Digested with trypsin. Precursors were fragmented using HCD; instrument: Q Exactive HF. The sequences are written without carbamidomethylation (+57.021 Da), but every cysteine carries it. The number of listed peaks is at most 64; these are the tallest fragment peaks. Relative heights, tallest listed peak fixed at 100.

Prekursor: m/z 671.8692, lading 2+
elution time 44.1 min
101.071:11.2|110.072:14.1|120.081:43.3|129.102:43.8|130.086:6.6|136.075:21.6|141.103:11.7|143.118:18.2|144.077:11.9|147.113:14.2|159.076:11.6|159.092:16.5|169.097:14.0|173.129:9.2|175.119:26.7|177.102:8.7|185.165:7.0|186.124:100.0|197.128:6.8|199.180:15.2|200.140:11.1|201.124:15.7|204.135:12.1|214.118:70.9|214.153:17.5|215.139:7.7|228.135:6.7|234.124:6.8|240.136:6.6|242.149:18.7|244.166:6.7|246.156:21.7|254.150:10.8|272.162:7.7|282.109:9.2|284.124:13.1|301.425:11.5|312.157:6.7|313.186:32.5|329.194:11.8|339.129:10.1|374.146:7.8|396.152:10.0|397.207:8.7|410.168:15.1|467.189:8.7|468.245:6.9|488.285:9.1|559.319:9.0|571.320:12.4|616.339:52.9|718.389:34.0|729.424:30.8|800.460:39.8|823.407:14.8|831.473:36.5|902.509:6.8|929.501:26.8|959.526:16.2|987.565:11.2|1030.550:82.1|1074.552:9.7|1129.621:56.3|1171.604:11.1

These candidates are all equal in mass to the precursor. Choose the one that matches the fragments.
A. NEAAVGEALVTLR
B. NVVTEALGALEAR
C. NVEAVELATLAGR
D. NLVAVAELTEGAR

B, which is NVVTEALGALEAR.

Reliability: 99%
Annotation: internal-VT-CO 173.129, y1 175.119, a2 186.124, internal-VT 201.124, b2 214.118, internal-ALG 242.149, y2 246.156, b3 313.186, b4-NH3 397.207, y4 488.285, y5 559.319, y6 616.339, y7 729.424, y8 800.460, y9 929.501, y10 1030.550, y11 1129.621